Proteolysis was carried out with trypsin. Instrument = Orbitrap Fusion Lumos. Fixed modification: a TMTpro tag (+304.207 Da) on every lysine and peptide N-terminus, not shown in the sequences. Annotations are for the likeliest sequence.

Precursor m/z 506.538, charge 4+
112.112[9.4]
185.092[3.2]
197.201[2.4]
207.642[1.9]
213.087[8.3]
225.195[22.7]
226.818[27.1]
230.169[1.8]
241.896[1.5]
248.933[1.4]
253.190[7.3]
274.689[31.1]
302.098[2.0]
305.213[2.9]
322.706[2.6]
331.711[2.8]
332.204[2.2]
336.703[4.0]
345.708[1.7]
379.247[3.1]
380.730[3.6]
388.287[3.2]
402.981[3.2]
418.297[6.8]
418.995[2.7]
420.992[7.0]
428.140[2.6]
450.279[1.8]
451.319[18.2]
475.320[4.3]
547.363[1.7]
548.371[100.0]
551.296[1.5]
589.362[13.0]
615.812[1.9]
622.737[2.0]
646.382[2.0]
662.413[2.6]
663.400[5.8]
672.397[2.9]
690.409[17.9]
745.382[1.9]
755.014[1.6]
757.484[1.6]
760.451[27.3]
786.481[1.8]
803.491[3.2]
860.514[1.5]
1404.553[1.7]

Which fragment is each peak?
{"274.689": "y2^2", "302.098": "internal DGE", "305.213": "cleaved tag", "418.297": "b1", "451.319": "y1", "475.320": "b2", "548.371": "y2", "589.362": "b3", "662.413": "a4", "672.397": "b4-H2O", "690.409": "b4", "757.484": "y4-H2O", "803.491": "b5", "860.514": "b6"}

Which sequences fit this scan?
LGNTLGSDGENLPK
Conf.: very high, 98%

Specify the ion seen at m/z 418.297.
The m/z 418.297 peak is b1, meaning the first residue (L), charge 1+.